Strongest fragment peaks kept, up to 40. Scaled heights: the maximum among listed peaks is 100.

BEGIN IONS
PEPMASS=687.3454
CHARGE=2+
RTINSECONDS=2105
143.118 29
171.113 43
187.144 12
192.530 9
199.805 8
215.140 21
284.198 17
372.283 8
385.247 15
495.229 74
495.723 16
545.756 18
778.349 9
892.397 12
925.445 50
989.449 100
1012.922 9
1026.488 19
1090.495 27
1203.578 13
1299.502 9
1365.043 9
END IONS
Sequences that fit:
1) AVLTPNQM(ox)EAQR - 90%
Modified residues: oxidation on M8; Molecular formula: C56H96N18O20S; Calculated monoisotopic mass: 1372.6769 Da; Precursor error: -0.5 ppm; Intensity explained: 84%; Bonds covered: 5 of 11; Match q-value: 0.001; From protein: ATP-dependent (S)-NAD(P)H-hydrate dehydratase (RvY_02671-1, A0A1D1ULB3); Position in protein: 159-170; Organism: Ramazzottius varieornatus
Assignments: 778.349 -> y6; 892.397 -> y7 +N; 989.449 -> y8 +P; 495.229 -> y8^2; 1090.495 -> y9 +T; 545.756 -> y9^2; 1203.578 -> y10 +L; 171.113 -> b2 +AV; 284.198 -> b3 +L; 385.247 -> b4 +T; 925.445 -> y8-CH4SO; 143.118 -> a2; 187.144 -> internal LT-CO; 215.140 -> internal LT

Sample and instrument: Species in the dataset: Ramazzottius varieornatus and Hypsibius exemplaris. Two tardigrade species with different desiccation tolerance were compared by proteomics of their isolated storage cells, aiming to identify protein differences that could explain the tolerance disparity. Storage cells were isolated from starved adult animals of each species. Conditions of this sample: material: storage cells; treatment: starved 48 h. Peptides were generated by digestion with trypsin. Run on Orbitrap Exploris 480, fragmented with HCD.